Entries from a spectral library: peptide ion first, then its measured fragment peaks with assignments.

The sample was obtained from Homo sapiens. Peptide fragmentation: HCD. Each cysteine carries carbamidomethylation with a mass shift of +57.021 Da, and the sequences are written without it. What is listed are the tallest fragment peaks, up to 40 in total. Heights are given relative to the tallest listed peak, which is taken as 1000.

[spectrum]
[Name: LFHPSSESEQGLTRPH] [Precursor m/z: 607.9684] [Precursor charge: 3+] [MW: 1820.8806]
101.071 [202] imm(Q), 102.056 [415] imm(E), 110.072 [1000] imm(H), 120.081 [155] imm(F), 129.066 [54], 129.103 [163], 130.050 [107], 133.043 [377],
136.076 [137], 156.077 [156] y1, 171.076 [48], 187.072 [49], 189.088 [156] int SE-CO, 199.072 [129] int SE-H2O, 201.124 [111], 217.082 [141] int SE,
225.043 [125], 235.120 [373] y2-H2O, 239.096 [69], 241.130 [56], 253.130 [205] y2, 373.220 [49], 380.208 [127] b3-H2O, 395.720 [114] y7-H2O^2,
398.220 [517] b3, 409.231 [55] y3, 428.263 [60] int GLTR, 434.202 [49] b8-H2O^2, 510.279 [340] y4, 543.325 [116], 623.365 [168] y5, 627.279 [55],
680.386 [698] y6, 791.418 [144] y7-NH3, 808.444 [170] y7, 836.410 [156], 837.410 [185], 867.399 [171] b8-H2O, 885.405 [108] b8, 1024.521 [54] y9
Confidence: almost certain

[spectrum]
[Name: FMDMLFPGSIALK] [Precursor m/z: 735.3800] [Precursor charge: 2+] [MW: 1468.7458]
120.081 [264] imm(F), 147.113 [42] y1, 158.097 [49], 203.118 [489], 217.137 [39] int ML-CO, 219.080 [44] int MD-CO, 242.114 [43] int PGS, 245.132 [50] int ML,
247.075 [168] int MD, 251.121 [421] a2, 279.116 [131] b2, 327.202 [42], 331.234 [99] y3, 337.187 [53], 355.198 [47] int PGSI, 360.159 [151] int DML,
378.116 [88] int MDM, 392.199 [44] int MLF, 394.143 [704] b3, 408.225 [69], 426.234 [127] int PGSIA, 444.318 [40] y4, 449.184 [81], 462.206 [61],
507.228 [118] int DMLF, 511.326 [41], 521.308 [43], 525.185 [55] b4, 539.320 [88] int PGSIAL, 573.304 [47], 588.370 [56] y6, 610.274 [65] a5,
638.267 [50] b5, 667.414 [42] y7-H2O, 685.424 [1000] y7, 814.481 [52] y8-H2O, 832.493 [693] y8, 945.577 [265] y9, 1076.618 [116] y10, 1191.644 [311] y11
Confidence: almost certain

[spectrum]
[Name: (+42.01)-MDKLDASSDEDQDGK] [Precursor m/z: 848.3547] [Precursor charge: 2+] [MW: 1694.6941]
129.102 [551] y1-H2O, 147.112 [47] y1, 204.134 [411] y2, 226.119 [473], 244.129 [532] int DK, 319.162 [97] y3, 339.200 [48], 357.211 [166] int DKL,
417.177 [68] b3, 430.192 [123] y4-NH3, 447.216 [203] y4, 465.953 [48], 512.252 [328] b4-H2O, 530.265 [468] b4, 543.281 [54], 562.244 [165] y5,
599.303 [52], 599.390 [1000], 645.288 [328] b5, 678.929 [46], 688.315 [48], 691.288 [226] y6, 704.314 [181] y13^2, 716.324 [148] b6,
761.825 [179] y14^2, 762.317 [113], 806.311 [65] y7, 839.344 [157] p-H2O^2, 839.844 [200] p-NH3^2, 893.350 [270] y8, 894.339 [58], 980.387 [562] y9,
981.378 [160], 1005.424 [50] b9, 1051.415 [483] y10, 1148.426 [54] y11-H2O, 1166.444 [834] y11, 1249.480 [72] b11, 1279.526 [623] y12, 1492.570 [157] b13
Confidence: almost certain

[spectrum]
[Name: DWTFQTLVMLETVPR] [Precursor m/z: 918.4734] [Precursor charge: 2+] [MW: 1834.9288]
101.072 [195] imm(Q), 102.056 [125] imm(E), 104.053 [119] imm(M), 110.072 [328], 120.081 [1000] imm(F), 129.103 [647], 130.066 [372], 132.081 [125],
136.076 [387], 143.045 [109], 155.082 [148], 159.092 [221] imm(W), 175.119 [107] y1, 212.104 [146], 215.140 [117] int TL, 221.129 [188] int TF-CO,
226.119 [155], 249.124 [106] int TF, 255.146 [193] y2-NH3, 268.094 [188], 272.173 [428] y2, 274.120 [314] a2, 276.135 [134] int FQ, 286.104 [152],
302.115 [380] b2, 357.159 [118], 371.242 [126] y3, 385.152 [331] b3-H2O, 403.162 [210] b3, 472.289 [318] y4, 601.332 [202] y5, 714.417 [278] y6,
845.458 [585] y7, 944.526 [677] y8, 1057.612 [380] y9, 1158.659 [598] y10, 1252.697 [135], 1269.697 [106] y11-NH3, 1286.717 [299] y11, 1433.784 [184] y12
Confidence: almost certain

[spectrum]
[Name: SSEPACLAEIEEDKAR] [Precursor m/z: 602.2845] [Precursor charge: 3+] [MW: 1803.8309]
101.071 [168], 102.056 [1000] imm(E), 110.072 [413], 120.081 [483], 126.079 [165], 129.066 [284], 129.103 [707], 130.087 [168],
133.043 [264] imm(C(cam)), 136.076 [354], 141.102 [317], 147.077 [335] a2, 147.113 [233], 157.061 [438] b2-H2O, 169.097 [282], 173.129 [238],
175.072 [228] b2, 175.119 [496] y1, 187.144 [184], 199.072 [223], 201.124 [178], 215.139 [184], 232.075 [194], 246.127 [260],
249.098 [217], 274.122 [141], 286.104 [260] b3-H2O, 329.128 [470] int PAC, 345.158 [187] int ACL, 374.251 [403] y3, 489.281 [167] y4, 538.284 [147],
618.320 [288] y5, 734.916 [192], 747.364 [469] y6, 770.435 [237], 860.447 [442] y7, 989.489 [403] y8, 1060.527 [583] y9, 1173.619 [199] y10
Confidence: almost certain

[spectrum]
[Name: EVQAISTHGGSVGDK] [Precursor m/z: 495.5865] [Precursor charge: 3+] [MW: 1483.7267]
110.072 [321] imm(H), 129.103 [255] y1-H2O, 130.088 [159] y1-NH3, 147.114 [238] y1, 156.078 [534], 157.135 [210], 183.114 [1000], 185.166 [111],
200.104 [136] int QA, 201.125 [878] a2, 211.109 [371] b2-H2O, 213.162 [117], 228.136 [107] int VQ, 248.117 [126], 249.100 [217], 266.127 [291],
267.111 [555], 284.137 [437], 313.189 [96] int QAI, 319.164 [233] y3, 339.169 [808] b3-H2O, 341.221 [165], 378.688 [764] y8^2, 383.206 [147],
410.208 [169] b4-H2O, 413.545 [313], 418.233 [100] y4, 429.210 [200] y9^2, 472.728 [949] y10^2, 517.253 [167], 529.271 [292] y11^2, 529.773 [309] y11^2 M+1,
562.287 [201] y6, 564.789 [515] y12^2, 619.309 [835] y7, 620.311 [962] y13-NH3^2, 756.370 [321] y8, 857.411 [211] y9, 944.452 [511] y10, 1057.536 [125] y11
Confidence: almost certain